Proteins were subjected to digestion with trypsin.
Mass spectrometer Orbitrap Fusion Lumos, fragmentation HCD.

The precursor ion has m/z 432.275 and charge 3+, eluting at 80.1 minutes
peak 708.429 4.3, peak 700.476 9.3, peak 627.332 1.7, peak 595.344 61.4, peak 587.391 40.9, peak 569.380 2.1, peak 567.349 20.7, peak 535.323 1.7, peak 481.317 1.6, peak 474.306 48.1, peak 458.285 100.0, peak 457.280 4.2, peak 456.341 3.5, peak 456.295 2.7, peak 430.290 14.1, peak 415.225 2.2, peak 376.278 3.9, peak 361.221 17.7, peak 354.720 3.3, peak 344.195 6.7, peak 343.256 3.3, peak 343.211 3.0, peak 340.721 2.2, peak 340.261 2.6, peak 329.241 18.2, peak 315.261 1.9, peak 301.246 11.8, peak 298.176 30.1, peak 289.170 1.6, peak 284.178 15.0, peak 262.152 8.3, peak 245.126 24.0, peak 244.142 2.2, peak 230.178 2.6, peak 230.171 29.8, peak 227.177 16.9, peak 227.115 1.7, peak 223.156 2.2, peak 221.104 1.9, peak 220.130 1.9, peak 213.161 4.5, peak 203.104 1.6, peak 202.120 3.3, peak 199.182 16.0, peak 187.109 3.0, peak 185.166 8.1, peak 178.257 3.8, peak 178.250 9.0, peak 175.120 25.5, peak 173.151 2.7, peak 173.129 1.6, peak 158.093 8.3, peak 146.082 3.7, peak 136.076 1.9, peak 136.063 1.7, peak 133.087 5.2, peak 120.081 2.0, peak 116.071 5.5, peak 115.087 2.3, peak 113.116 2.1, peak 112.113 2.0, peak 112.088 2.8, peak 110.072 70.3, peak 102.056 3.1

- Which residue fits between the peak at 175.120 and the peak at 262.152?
  That is a gap of 87.032, so it matches serine (S) (residue mass 87.032).

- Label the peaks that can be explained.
  102.056 -> E immonium, 110.072 -> H immonium, 112.088 -> R-NH3 immonium, 158.093 -> y1-NH3, 175.120 -> y1, 185.166 -> LV-CO internal, 187.109 -> VS internal, 199.182 -> LI-CO internal, 213.161 -> LV internal, 227.177 -> LI internal, 230.171 -> whole tag, 244.142 -> y2-H2O, 245.126 -> y2-NH3, 262.152 -> y2, 289.170 -> b3-H2O(2+), 298.176 -> b3(2+), 301.246 -> a1, 329.241 -> b1, 340.261 -> LIL internal, 343.211 -> y3-H2O, 344.195 -> y3-NH3, 354.720 -> b4(2+), 361.221 -> y3, 430.290 -> a2, 456.295 -> y4-H2O, 457.280 -> y4-NH3, 458.285 -> b2, 474.306 -> y4, 567.349 -> a3, 569.380 -> y5-H2O, 587.391 -> y5, 595.344 -> b3, 700.476 -> y6, 708.429 -> b4

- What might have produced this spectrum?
  [+229.1629]-VEHLILVSR
Match probability: 0.99
Other possibilities: none found

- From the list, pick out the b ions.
  b1, b2, b3 and b4.

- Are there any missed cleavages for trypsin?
  The peptide contains none.